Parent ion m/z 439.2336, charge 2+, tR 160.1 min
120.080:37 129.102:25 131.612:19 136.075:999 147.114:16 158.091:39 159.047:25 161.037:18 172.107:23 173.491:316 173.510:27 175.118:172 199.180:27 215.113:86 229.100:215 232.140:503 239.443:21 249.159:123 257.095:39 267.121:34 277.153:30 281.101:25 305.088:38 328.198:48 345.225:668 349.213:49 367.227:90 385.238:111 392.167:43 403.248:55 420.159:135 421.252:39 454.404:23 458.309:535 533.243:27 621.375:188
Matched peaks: 175.118 is y1 +R, 232.140 is y2 +G, 345.225 is y3 +I, 458.309 is y4 +L, 621.375 is y5 +Y, 257.095 is b2 +C[Pyro-carbamidomethyl]L, 420.159 is b3 +Y, 533.243 is b4 +L, 158.091 is y1-NH3, 215.113 is y2-NH3, 328.198 is y3-NH3, 229.100 is a2, 392.167 is a3, 249.159 is internal LY-CO, 277.153 is internal LY, 136.075 is imm. Y
Suggested sequence: C[Pyro-carbamidomethyl]LYLIGR (prob. 75%)
Neutral mass: 876.453 Da

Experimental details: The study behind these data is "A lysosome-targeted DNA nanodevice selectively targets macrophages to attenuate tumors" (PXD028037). organism=Mus musculus. Proteins were cut into peptides with trypsin. Fragmentation was carried out by HCD, with Orbitrap Fusion Lumos as the instrument.